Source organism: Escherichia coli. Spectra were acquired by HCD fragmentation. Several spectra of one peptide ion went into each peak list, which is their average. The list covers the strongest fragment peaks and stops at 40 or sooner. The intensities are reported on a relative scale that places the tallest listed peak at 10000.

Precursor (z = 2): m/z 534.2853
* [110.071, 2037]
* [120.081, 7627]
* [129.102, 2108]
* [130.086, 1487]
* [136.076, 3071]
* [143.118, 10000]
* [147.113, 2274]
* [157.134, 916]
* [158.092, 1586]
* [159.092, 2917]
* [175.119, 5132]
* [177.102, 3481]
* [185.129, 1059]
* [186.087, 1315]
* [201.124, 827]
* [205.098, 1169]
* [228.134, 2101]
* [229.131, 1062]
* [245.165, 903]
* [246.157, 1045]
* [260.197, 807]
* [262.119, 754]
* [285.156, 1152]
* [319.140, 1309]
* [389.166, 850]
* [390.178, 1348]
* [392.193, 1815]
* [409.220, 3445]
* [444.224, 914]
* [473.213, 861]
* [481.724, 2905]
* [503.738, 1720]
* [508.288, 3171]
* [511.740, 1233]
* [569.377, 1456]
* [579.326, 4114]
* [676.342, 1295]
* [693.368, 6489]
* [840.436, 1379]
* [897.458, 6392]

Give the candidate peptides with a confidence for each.
GLGFNAVYAR
Match confidence: firm, 99%

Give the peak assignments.
120.081: immonium F
136.076: immonium Y
143.118: a(2)
158.092: y(1)-NH3
175.119: y(1)
177.102: int GF-CO
186.087: int NA
205.098: int GF
228.134: b(3)
229.131: y(2)-NH3
246.157: y(2)
262.119: int FN
285.156: int NAV
319.140: int GFN
390.178: int GFNA
392.193: y(3)-NH3
409.220: y(3)
508.288: y(4)
579.326: y(5)
676.342: y(6)-NH3
693.368: y(6)
840.436: y(7)
897.458: y(8)

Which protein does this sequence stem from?
Long-chain fatty acid transport protein (fadL, P10384), residues 168 to 177.

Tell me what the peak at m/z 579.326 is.
At m/z 579.326 the ion is y(5), which denotes the last 5 residues (AVYAR), charge 1+.

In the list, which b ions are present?
b3.

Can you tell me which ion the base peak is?
The identity of the m/z 143.118 peak is a(2): the first 2 residues (GL), charge 1+, minus CO.